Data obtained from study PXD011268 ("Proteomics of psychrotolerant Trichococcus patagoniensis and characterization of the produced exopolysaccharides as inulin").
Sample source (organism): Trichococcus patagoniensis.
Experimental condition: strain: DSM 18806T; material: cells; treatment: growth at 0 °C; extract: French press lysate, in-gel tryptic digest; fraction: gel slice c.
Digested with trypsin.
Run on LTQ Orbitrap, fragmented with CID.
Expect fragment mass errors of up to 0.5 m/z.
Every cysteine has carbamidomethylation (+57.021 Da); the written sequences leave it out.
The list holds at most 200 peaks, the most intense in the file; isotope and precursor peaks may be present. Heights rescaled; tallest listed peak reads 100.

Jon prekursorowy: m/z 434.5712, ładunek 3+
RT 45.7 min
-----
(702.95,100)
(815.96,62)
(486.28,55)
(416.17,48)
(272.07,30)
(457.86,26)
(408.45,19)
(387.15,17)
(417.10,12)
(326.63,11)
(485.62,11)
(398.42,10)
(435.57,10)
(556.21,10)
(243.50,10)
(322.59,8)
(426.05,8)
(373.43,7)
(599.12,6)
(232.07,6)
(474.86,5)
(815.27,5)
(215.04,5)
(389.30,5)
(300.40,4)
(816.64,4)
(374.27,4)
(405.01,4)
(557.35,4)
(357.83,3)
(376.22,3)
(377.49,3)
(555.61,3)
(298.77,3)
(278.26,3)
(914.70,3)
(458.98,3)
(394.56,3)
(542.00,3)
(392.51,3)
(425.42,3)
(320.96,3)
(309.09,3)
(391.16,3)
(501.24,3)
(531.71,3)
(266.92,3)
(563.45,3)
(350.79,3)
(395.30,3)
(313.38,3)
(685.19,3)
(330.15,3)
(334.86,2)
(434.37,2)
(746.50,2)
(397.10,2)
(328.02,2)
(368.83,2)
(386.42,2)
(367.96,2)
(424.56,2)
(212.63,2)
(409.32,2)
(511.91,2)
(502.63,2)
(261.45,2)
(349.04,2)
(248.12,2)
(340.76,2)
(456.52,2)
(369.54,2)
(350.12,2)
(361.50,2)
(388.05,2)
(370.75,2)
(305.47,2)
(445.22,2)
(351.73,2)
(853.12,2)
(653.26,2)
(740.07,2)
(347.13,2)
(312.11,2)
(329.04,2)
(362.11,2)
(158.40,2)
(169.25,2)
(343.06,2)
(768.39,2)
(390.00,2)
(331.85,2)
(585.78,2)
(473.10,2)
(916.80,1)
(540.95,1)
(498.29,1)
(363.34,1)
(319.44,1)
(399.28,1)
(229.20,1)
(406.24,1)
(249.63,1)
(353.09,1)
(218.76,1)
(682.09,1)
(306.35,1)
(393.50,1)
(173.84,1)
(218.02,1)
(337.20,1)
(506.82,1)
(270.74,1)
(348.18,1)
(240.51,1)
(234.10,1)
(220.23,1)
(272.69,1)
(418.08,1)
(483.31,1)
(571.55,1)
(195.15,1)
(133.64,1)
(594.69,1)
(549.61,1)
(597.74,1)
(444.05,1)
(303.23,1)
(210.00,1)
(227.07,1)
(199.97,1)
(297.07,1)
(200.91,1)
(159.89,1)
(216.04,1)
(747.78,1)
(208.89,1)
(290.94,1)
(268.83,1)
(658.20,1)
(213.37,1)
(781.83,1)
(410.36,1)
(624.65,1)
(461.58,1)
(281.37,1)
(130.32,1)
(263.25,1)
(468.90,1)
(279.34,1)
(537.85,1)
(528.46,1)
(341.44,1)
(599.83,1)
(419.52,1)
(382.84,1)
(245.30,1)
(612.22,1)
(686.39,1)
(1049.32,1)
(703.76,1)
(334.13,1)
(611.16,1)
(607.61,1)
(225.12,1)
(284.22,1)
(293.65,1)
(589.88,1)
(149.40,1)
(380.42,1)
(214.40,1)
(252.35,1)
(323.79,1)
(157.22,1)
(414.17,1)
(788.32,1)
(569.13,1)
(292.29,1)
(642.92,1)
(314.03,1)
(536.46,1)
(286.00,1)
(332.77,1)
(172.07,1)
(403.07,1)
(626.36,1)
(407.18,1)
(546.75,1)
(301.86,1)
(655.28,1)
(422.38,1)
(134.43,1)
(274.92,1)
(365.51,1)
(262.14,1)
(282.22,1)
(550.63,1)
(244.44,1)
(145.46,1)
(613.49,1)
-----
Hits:
1. IPDVMFIVDPR (confidence 99%)
Modifications: none | Molecular formula: C60H96N14O16S | Theoretical neutral mass: 1300.6849 Da | Share of listed intensity explained: 20% | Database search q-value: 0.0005 | From protein: Small ribosomal subunit protein uS2 (rpsB, A0A2T5IKB4) | Stretches of unproven order: I1-M5, F6-I7, P10-R11
Ion assignments: {"243.50": "y4++", "272.07": "y2", "387.15": "y3", "388.05": "y3 isotope", "408.45": "b7++", "486.28": "y4", "556.21": "b5", "557.35": "b5 isotope"}